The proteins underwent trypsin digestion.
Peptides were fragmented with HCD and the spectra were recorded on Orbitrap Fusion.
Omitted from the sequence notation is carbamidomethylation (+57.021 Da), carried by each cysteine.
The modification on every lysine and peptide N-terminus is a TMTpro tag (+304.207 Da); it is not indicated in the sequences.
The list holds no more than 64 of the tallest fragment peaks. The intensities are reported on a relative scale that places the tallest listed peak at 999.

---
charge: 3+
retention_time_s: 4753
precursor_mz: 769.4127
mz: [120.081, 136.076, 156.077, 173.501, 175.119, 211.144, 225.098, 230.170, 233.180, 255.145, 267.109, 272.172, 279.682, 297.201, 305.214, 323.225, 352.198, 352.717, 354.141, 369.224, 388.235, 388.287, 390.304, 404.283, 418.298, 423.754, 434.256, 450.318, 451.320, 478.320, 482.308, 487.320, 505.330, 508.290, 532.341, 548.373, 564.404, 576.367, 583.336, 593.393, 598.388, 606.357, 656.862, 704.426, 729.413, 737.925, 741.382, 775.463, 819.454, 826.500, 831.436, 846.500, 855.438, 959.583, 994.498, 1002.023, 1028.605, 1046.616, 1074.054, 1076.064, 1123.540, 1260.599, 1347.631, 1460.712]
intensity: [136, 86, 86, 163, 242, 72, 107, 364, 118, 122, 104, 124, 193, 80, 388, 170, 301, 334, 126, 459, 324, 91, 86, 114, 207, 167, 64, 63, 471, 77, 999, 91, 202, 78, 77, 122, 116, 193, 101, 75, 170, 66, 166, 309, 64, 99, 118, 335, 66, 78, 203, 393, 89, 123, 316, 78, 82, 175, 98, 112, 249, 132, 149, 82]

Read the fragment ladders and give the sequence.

Precursor at m/z 769.4127 and 3+, hence neutral mass 2305.216 Da.

Take water plus a proton (19.018) as the start and read the y series from the C-terminus:
y1 175.119: +156.101 = R
y2 272.172: +97.053 = P
y3 369.224: +97.052 = P
y4 482.308: +113.084 = L/I
y? 831.436: +349.128 = a gap that could be W + Y
y? 994.498: +163.062 = Y
y? 1123.540: +129.042 = E
y? 1260.599: +137.059 = H
y? 1347.631: +87.032 = S
y? 1460.712: +113.081 = L/I
Delta mass, final y ion to intact peptide (MH+): 845.51 = a gap, left open

b ions read from the N-terminal end; the starting point is a proton (1.007):
b1 418.298: +417.291 = L/I with the terminal +304.21
b2 505.330: +87.032 = S
b3 576.367: +71.037 = A
b4 704.426: +128.059 = Q
b5 775.463: +71.037 = A
b6 846.500: +71.037 = A
b7 959.583: +113.083 = L/I
b8 1046.616: +87.033 = S

Reading, N- to C-terminus: LSAQAALSHEY(349.128 Da)LPPR (unresolved stretches are given as masses). Any L could be I.

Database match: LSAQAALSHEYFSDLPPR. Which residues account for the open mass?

FSD accounts for the 349.128 gap (calc. 349.127).
Whole peptide: calculated 2305.203 Da, measured 2305.216.

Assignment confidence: highly likely, 90%
Interpreted peaks:
175.119	y1
272.172	y2
369.224	y3
482.308	y4
831.436	y7
994.498	y8
1123.540	y9
1260.599	y10
1347.631	y11
1460.712	y12
418.298	b1
505.330	b2
576.367	b3
704.426	b4
775.463	b5
846.500	b6
959.583	b7
1046.616	b8
656.862	b10^2
855.438	b13^2
255.145	y2-NH3
352.198	y3-NH3
487.320	b2-H2O
1028.605	b8-H2O
583.336	b9-H2O^2
390.304	a1
548.373	a3
211.144	int. LP
225.098	int. SH
267.109	int. HE
354.141	int. SHE
120.081	immonium F
136.076	immonium Y
305.214	whole tag